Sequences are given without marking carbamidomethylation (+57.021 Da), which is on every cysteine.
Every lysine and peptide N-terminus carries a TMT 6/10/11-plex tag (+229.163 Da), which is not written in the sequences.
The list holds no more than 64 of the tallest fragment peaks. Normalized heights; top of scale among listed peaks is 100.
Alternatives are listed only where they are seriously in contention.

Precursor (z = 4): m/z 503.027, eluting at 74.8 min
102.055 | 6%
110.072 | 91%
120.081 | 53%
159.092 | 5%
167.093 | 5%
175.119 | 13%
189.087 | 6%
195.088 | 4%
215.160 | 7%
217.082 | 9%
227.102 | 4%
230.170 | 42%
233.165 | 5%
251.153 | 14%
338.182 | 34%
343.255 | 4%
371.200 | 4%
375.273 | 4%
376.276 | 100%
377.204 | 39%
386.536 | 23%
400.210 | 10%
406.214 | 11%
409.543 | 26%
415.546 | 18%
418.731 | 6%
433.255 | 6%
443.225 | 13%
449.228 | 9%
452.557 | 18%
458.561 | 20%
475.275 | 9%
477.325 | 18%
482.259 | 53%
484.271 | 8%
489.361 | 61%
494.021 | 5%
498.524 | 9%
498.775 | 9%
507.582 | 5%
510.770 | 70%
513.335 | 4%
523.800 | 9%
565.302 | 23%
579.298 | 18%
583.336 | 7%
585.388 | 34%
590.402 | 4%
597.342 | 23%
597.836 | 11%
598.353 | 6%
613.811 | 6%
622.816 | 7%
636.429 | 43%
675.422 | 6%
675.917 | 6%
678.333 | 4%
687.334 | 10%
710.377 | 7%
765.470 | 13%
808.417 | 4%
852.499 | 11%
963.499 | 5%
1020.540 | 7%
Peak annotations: [(102.055, "immonium E"), (110.072, "immonium H"), (120.081, "immonium F"), (167.093, "int GH-CO"), (189.087, "int SE-CO"), (195.088, "int GH"), (217.082, "int SE"), (230.170, "whole tag"), (251.153, "b2++"), (376.276, "y1"), (386.536, "b8+++"), (415.546, "b9+++"), (458.561, "b10+++"), (482.259, "b6++"), (484.271, "b2-NH3"), (489.361, "y2"), (498.524, "p-H2O++++"), (498.775, "p-NH3++++"), (507.582, "b11+++"), (510.770, "b7++"), (523.800, "y7++"), (579.298, "b8++"), (613.811, "b9-H2O++"), (622.816, "b9++"), (636.429, "y3"), (678.333, "b10-H2O++"), (687.334, "b10++"), (765.470, "y4"), (852.499, "y5"), (1020.540, "b7")]
Candidate peptides:
* RDLFSDGHSEFLK | 99%
Explained intensity: 65%; Bond coverage: 8 of 12; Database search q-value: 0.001; Protein match: Protein disulfide-isomerase A3 (Pdia3, P27773); Position in protein: 161-173; Species: Mus musculus; Observed mass: 2008.079 Da; Specificity: one end was not made by the enzyme; Order taken from the database: R1-D2, L3-D6

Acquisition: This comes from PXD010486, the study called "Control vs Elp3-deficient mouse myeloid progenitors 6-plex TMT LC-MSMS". Biological source: Mus musculus. FACS-sorted Lin- Sca1- Kit+ cells; RIPA lysis, methanol-chloroform precipitation, TCEP/iodoacetamide, trypsin; TMT 6-plex labelling, offline C18 reversed-phase fractionation into 10 pools; nanoLC C18, Q Exactive Plus, top-20 DDA HCD. Sample conditions: material: bone marrow myeloid progenitor cells (Lineage- Sca1- Kit+); genotypes mixed: control (Elp3 floxed) and Elp3-deficient (Elp3 floxed vav-iCre), 3 each. The proteins underwent trypsin digestion.